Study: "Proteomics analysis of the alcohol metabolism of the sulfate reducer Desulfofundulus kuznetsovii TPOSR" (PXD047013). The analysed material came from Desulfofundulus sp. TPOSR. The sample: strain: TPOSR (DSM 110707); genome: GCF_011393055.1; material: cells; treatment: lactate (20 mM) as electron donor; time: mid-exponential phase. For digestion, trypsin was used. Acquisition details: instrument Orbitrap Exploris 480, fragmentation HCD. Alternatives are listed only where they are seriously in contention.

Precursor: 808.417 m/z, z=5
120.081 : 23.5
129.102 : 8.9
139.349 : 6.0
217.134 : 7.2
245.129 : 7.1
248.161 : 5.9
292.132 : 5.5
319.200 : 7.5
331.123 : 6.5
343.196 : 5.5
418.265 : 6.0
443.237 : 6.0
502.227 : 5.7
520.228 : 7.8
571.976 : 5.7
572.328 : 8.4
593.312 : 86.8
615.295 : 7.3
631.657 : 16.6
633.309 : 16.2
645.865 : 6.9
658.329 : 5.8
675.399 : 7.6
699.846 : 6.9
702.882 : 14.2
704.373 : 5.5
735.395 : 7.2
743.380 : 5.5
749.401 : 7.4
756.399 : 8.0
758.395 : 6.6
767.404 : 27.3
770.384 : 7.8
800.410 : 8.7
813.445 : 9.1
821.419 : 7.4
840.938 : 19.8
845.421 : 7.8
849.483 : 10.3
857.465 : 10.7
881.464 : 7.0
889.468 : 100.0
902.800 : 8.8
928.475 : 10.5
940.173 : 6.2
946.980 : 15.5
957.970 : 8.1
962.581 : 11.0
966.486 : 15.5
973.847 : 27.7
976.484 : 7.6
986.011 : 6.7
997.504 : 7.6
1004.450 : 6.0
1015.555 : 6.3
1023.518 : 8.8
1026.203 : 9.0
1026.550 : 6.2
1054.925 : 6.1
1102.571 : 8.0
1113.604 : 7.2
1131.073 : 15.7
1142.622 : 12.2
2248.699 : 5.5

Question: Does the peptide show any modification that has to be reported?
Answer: Yes. Modification entry: oxidation on M26.

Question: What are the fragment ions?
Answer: {"248.161": "y2 +TK", "319.200": "y3 +A", "418.265": "y4 +V", "675.399": "y6 +KE", "645.865": "y12^2+", "702.882": "y13^2+ +N", "767.404": "y14^2+ +E", "840.938": "y15^2+ +F", "889.468": "y16^2+ +P", "593.312": "y16^3+", "946.980": "y17^2+ +D", "631.657": "y17^3+", "997.504": "y18^2+ +T", "940.173": "y25^3+", "973.847": "y26^3+ +T", "292.132": "b3 +FGS", "520.228": "b5 +PM", "633.309": "b6 +I", "845.421": "b16^2+", "966.486": "b18^2+ +IE", "1131.073": "b21^2+ +LTD", "129.102": "y1-H2O", "758.395": "y14-H2O^2+", "857.465": "y16-CH4SO^2+", "615.295": "b6-H2O", "957.970": "b18-NH3^2+", "217.134": "int PF-CO", "245.129": "int PF", "443.237": "int PMIT", "120.081": "Imm-F"}

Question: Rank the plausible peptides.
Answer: FGSPMITNDGVTIAREIELTDPFENM[+15.9949]GAQLVKEVATK, probability 0.99

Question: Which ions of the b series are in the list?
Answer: b3, b5, b6, b16, b18 and b21.

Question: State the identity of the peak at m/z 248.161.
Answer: The signal at m/z 248.161 corresponds to y2, namely the last 2 residues (TK), charge 1+.

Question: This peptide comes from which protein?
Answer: Chaperonin GroEL (groEL, A0A1M6E6S5, Desulfofundulus thermosubterraneus), residues 44 to 80.